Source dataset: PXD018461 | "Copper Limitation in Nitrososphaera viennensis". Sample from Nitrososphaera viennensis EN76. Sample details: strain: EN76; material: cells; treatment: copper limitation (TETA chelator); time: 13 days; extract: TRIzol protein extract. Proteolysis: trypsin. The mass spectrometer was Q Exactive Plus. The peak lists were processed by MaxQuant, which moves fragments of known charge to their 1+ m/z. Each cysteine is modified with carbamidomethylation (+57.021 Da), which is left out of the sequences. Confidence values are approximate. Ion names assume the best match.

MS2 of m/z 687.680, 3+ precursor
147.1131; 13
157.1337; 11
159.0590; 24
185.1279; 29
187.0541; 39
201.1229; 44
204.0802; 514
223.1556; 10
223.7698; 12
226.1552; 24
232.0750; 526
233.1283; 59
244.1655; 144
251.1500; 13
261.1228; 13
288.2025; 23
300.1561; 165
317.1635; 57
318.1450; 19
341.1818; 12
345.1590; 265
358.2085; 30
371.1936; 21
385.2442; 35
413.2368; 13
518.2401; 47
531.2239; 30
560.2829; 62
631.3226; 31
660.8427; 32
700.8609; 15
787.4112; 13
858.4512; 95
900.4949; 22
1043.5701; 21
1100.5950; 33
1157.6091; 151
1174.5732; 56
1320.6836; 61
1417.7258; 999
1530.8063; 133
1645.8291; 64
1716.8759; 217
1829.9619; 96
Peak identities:
- y1 +K, 147.1131
- y2 +P, 244.1655
- y3 +N, 358.2085
- y4 +C, 518.2401
- y5 +I, 631.3226
- y8 +GGI, 858.4512
- y10 +GK, 1043.5701
- y11 +G, 1100.5950
- y12 +G, 1157.6091
- y13 +Y, 1320.6836
- y13 2+, 660.8427
- y14 +P, 1417.7258
- y15 +I, 1530.8063
- y16 +D, 1645.8291
- y17 +A, 1716.8759
- y18 +I, 1829.9619
- b2 +CA, 232.0750
- b3 +I, 345.1590
- b5 +AD, 531.2239
- y2-H2O, 226.1552
- y3-NH3, 341.1818
- y14-NH3 2+, 700.8609
- a2, 204.0802
- a3, 317.1635
- AI-CO internal, 157.1337
- AI internal, 185.1279
- PY-CO internal, 233.1283
- PY internal, 261.1228
- IAD internal, 300.1561
- PYG internal, 318.1450
- AIAD internal, 371.1936
- IADI internal, 413.2368
- PYGGGK internal, 560.2829
Peptide: CAIADIPYGGGKGGIICNPK
Probability correct: 0.99
Other possibilities: nothing close
Modified residues: only the fixed ones | Theoretical neutral mass: 2060.0183 Da | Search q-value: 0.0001 | From protein: Glutamate dehydrogenase (gdhA, A0A060HPJ2) | Neutral mass: 2060.018 Da | Residues the ladder does not order: C1-A2, G11-K12, G13-I15